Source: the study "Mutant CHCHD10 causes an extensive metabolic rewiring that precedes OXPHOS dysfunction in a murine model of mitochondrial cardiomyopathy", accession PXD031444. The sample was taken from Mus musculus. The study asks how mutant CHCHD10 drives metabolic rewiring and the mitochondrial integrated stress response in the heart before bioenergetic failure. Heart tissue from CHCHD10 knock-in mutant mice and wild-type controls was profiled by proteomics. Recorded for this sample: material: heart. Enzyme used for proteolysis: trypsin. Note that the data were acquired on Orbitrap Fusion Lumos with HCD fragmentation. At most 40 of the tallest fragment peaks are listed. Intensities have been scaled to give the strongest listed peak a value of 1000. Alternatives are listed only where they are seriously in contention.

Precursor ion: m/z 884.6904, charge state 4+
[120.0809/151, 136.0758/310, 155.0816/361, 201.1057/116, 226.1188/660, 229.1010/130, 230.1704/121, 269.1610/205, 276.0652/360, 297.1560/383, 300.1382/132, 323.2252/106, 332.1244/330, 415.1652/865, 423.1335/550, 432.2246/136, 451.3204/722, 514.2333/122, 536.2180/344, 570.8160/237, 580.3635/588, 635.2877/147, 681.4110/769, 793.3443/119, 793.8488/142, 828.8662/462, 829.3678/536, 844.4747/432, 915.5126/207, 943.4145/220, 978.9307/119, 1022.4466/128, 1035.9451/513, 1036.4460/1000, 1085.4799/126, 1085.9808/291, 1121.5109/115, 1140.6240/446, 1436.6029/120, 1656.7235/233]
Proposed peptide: DC(cam)FIVYQGHHGDVGAPMADVILPGAAYTEK(tmtpro)
Reliability: probable
Calculated mass: 3534.7237 Da | Precursor error: +2.5 ppm | Share of listed intensity explained: 88% | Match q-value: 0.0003 | Taxon: Mus musculus | Stretches of unproven order: D1-C2, Y6-G14, P16-D19, P23-A25
Annotation: y1 451.3204, y2 580.3635, y3 681.4110, y4 844.4747, y5 915.5126, y8 1140.6240, y8++ 570.8160, b2 276.0652, b3 423.1335, b4 536.2180, b5 635.2877, b14++ 793.3443, b15 1656.7235, b15++ 828.8662, b19++ 1035.9451, b20++ 1085.4799, internal PG 155.0816, internal PM-CO 201.1057, internal GAP 226.1188, internal PM 229.1010, internal PGAA 297.1560, internal APM 300.1382, internal PMAD 415.1652, internal PMADV 514.2333, immonium F 120.0809, immonium Y 136.0758, b14++ 13C 793.8488, b15++ 13C 829.3678, b19++ 13C 1036.4460, b20++ 13C 1085.9808